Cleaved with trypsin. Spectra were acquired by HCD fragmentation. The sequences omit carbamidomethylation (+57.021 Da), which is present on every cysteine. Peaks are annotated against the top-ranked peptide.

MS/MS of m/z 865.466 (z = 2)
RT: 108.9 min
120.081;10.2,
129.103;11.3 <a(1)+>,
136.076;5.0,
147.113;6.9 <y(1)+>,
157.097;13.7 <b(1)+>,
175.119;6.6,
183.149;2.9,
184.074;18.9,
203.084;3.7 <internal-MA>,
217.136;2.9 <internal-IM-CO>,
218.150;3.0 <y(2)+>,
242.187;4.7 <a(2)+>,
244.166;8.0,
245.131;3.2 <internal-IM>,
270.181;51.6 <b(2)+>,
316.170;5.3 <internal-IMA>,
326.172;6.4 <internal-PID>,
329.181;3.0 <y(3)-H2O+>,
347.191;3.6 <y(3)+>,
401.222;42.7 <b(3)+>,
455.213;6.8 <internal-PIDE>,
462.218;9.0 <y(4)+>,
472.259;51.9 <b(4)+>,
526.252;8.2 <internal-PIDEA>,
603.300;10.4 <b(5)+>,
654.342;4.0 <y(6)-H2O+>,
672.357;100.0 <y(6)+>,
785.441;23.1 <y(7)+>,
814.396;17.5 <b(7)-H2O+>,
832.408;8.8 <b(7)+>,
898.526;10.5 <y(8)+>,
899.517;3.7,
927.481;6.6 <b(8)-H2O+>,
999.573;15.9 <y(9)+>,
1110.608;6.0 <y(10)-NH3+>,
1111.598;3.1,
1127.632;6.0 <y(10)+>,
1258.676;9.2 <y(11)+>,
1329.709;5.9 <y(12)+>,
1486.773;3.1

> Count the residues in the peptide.
15 residues long.

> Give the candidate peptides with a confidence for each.
1) [+43.0058]-LIMAMQTLIPIDEAK, 0.99